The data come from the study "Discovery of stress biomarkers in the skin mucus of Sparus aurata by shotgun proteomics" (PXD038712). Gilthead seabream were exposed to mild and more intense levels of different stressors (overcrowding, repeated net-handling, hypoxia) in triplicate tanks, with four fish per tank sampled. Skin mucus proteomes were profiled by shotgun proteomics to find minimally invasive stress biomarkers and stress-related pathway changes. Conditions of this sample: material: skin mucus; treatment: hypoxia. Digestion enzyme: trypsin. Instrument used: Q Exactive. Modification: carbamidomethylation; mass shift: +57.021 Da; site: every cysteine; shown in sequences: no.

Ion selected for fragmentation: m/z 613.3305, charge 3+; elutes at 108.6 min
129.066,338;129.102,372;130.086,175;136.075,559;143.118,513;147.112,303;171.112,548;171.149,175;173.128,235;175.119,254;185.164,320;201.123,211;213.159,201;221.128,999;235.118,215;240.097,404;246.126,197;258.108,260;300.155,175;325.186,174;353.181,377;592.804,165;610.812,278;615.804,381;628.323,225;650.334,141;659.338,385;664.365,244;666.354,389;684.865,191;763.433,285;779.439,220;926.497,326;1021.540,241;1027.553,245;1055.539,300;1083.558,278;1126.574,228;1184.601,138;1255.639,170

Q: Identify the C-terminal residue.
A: Arginine (R).

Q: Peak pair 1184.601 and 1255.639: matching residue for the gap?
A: The difference is 71.038, which corresponds to alanine (A), residue mass 71.037.

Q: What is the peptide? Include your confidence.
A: EQLVIAYNQLFESKR
Est. probability: 0.99

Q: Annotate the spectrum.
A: y1 175.119, y5 666.354, y6 779.439, y8 1021.540, y9 1184.601, y9(2+) 592.804, y10 1255.639, y10(2+) 628.323, y11(2+) 684.865, b2 258.108, b2-H2O 240.097, b3-H2O 353.181, immonium Y 136.075

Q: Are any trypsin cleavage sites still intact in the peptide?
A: Missed cleavages: 1; C-terminal to K14.

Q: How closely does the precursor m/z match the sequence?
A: A theoretical m/z of 613.3317 puts the error at -2.0 ppm.

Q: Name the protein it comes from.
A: peptidylprolyl isomerase (FKBP3, A0A671YNT9), residues 58 to 72.